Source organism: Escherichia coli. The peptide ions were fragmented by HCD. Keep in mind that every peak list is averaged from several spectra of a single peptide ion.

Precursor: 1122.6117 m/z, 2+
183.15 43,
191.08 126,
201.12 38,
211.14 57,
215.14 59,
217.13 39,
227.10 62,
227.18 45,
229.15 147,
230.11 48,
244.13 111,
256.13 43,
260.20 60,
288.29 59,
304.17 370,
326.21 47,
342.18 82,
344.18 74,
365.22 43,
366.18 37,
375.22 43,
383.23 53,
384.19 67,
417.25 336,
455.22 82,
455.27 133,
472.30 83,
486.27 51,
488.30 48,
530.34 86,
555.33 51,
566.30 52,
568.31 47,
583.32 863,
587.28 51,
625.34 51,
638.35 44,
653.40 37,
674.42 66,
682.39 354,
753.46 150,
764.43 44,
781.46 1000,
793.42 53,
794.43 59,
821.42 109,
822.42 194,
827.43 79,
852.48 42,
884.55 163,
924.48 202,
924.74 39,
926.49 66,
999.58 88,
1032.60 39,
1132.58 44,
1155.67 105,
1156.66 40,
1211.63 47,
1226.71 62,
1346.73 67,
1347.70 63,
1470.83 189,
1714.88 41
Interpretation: [+43.0058]-FILLDEPFAGVDPISVIDIK [near certain, 99%]
Explained intensity: 27%
Bonds covered: 13 of 19
Organism: Escherichia coli
Peak labels: 304.17 b2, 417.25 b3, 1470.83 y14, 884.55 y8, 191.08 b1, 1155.67 y11, 999.58 y9, 530.34 b4, 455.22 internal LDEP, 674.42 y6, 1226.71 y12, 260.20 y2, 587.28 internal PFAGVD, 488.30 y4, 375.22 y3, 1714.88 y16, 1156.66 y11 13C